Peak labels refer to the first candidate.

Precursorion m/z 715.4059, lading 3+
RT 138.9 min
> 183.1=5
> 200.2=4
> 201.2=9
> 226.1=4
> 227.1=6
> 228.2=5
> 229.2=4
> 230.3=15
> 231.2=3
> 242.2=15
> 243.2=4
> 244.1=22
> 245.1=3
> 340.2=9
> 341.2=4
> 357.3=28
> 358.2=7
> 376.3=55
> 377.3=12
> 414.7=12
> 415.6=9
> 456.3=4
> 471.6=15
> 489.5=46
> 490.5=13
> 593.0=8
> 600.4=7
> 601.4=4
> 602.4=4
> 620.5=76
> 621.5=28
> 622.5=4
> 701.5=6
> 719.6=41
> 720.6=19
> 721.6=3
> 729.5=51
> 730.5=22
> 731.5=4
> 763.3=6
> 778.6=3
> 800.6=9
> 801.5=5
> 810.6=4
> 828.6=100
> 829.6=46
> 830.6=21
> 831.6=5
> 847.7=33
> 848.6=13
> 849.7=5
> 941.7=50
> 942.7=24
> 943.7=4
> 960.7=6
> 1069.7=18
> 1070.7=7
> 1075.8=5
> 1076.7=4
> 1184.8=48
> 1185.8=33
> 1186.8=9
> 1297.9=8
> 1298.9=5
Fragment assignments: {"y1": 376.3, "y2": 489.5, "y3": 620.5, "y4": 719.6, "y5": 847.7, "y6": 960.7, "y7": 1075.8, "b4": 600.4, "b5": 729.5, "b7": 941.7, "b7 2+": 471.6, "b8": 1069.7, "b9": 1184.8, "b9 2+": 593.0, "b10": 1297.9, "b6-H2O": 810.6, "a6": 800.6, "b6 or b13 2+": 828.6, "y1 isotope": 377.3, "y2 isotope": 490.5, "b4 isotope": 601.4, "y3 isotope": 621.5, "y4 isotope": 720.6, "b5 isotope": 730.5, "y5 isotope": 848.6, "b7 isotope": 942.7, "b8 isotope": 1070.7, "y7 isotope": 1076.7, "b9 isotope": 1185.8}
Match: [TMT6plex]-PSGEEVLQDIQVMLK[TMT6plex]
Conf.: 99%
Competing matches: nothing close
Modified residues: a TMT 6/10/11-plex tag on the N-terminus and a TMT 6/10/11-plex tag on K15
Molecular formula: C89[13C]8H164N20[15N]2O29S
Error: -0.3 ppm
Protein: DNA replication licensing factor MCM5 (MCM5, P33992)
Protein positions: 115-129
Organism: Homo sapiens
Observed mass: 2143.196 Da
Residues whose order the peaks leave open: P1-E4, V6-L7

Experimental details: The sample was prepared from Homo sapiens. The proteins underwent trypsin digestion. Instrument = Orbitrap Fusion; fragmentation = HCD. Fragment masses are of low resolution, good to about 0.5 m/z.